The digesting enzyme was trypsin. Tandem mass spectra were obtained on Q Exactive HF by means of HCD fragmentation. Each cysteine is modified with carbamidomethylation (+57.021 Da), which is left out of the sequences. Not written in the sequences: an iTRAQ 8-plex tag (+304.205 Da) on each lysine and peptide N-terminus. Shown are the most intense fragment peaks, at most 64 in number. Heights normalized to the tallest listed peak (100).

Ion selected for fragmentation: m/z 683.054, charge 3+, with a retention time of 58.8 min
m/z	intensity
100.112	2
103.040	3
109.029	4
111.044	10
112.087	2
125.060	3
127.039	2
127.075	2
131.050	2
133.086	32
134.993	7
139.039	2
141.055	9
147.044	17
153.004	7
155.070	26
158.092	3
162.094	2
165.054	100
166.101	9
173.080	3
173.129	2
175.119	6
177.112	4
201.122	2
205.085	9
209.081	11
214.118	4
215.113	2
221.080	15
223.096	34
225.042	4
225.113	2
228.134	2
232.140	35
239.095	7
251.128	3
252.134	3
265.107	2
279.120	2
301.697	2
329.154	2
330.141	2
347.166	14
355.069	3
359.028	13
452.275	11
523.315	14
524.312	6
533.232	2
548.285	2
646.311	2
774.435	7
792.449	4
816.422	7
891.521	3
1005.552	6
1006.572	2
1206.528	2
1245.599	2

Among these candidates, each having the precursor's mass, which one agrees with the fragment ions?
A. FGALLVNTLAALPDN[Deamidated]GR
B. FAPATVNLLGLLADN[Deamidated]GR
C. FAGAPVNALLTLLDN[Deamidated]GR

Choose B, FAPATVNLLGLLADN[Deamidated]GR. The counts of b and y ions that match are 4 for A, 11 for B and 5 for C.

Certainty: 0.99
What each peak is: 112.09 imm R-NH3; 158.09 y1-NH3; 175.12 y1; 215.11 y2-NH3; 232.14 y2; 329.15 y3-H2O; 330.14 y3-NH3; 347.17 y3; 452.28 b1; 523.32 b2; 533.23 y5; 646.31 y6; 774.44 b5-H2O; 792.45 b5; 816.42 y8; 891.52 b6; 1005.55 b7